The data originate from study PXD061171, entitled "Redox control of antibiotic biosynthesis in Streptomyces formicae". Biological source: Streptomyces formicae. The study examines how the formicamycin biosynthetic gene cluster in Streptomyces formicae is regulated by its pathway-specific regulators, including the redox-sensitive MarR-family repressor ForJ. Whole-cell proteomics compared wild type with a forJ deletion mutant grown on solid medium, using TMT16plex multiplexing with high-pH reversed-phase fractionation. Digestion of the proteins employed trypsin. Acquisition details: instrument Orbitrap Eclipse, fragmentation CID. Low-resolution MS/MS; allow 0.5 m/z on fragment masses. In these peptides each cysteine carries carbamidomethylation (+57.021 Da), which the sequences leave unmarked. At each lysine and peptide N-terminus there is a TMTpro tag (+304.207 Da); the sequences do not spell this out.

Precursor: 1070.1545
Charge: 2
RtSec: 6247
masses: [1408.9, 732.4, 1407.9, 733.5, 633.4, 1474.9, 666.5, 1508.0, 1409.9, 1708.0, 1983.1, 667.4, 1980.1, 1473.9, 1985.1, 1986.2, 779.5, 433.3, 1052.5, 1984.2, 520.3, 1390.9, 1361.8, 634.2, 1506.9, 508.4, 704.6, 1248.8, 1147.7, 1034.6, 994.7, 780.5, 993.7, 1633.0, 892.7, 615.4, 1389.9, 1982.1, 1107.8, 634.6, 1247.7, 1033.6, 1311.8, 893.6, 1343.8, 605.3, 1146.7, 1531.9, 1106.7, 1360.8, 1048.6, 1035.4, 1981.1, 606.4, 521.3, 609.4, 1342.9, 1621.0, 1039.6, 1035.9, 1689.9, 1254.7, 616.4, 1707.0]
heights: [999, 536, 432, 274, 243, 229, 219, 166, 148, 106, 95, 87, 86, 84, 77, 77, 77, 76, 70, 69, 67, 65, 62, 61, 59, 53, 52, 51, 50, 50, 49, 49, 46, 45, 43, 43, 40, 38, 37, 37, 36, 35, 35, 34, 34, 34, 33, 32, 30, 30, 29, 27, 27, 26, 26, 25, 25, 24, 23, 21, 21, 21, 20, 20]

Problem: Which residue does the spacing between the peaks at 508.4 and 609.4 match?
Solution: Subtraction gives 101.0, which matches the residue mass of threonine (T) (101.0).

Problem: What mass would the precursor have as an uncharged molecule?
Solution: The calculation (m/z − 1.00728) × 2 returns 2138.294 Da.

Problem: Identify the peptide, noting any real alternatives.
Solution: QSIVPGFLTLIGTGK, probability 0.99

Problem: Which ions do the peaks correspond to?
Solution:
732.4	b4
1407.9	y11
733.5	b4 isotope
633.4	b3
666.5	y4
667.4	y4 isotope
1473.9	b11
779.5	y5
520.3	b2
634.2	b3 isotope
1506.9	y12
508.4	y2
780.5	y5 isotope
993.7	y7
892.7	y6
615.4	b3-H2O
1389.9	y11-H2O
1247.7	b9
1033.6	b7
1343.8	b10-NH3
605.3	a3
1146.7	b8
1106.7	y8
1360.8	b10
521.3	b2 isotope
609.4	y3
1342.9	b10-H2O
1689.9	y14-NH3
1707.0	y14

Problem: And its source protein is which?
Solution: Ser/Arg-related nuclear matrix protein (KY5_5523c, A0A291QFR1), residues 127 to 141; the same sequence is also encoded elsewhere (other genes: 1).

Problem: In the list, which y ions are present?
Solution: y2, y3, y4, y5, y6, y7, y8, y11, y12 and y14.